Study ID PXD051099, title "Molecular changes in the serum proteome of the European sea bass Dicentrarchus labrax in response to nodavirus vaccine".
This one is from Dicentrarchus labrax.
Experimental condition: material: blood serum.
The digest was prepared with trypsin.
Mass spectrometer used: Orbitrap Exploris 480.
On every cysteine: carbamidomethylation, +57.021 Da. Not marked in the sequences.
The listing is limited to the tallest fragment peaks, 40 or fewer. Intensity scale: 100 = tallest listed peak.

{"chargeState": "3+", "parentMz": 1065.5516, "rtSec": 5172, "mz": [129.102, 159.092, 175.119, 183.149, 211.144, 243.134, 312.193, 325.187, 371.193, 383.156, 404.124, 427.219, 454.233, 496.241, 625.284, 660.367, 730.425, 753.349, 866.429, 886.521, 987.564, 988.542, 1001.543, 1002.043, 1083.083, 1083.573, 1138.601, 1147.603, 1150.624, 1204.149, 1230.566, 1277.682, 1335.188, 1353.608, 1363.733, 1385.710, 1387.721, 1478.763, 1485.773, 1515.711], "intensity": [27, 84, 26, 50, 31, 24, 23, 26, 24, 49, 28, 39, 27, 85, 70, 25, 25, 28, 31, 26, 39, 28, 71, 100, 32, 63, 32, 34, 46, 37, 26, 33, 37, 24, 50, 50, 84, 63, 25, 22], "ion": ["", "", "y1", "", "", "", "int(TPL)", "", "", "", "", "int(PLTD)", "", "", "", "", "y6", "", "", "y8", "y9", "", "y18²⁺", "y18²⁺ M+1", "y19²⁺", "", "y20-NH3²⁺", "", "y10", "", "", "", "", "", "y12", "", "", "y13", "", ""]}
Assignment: GGTPLTDFIQYPAVQKN[+0.9840]NVYTGVSQIQVR
Match probability: 0.85
Close rivals: something unlisted (confidence 0.15)
Modified residues: deamidation on N17
Formula: C143H224N38O45
Calculated monoisotopic mass: 3193.6408 Da
Share of listed intensity explained: 35%
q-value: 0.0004
Order taken from the database: G1-Q10, P12-K16, N18-V19, G22-V23, S24-V28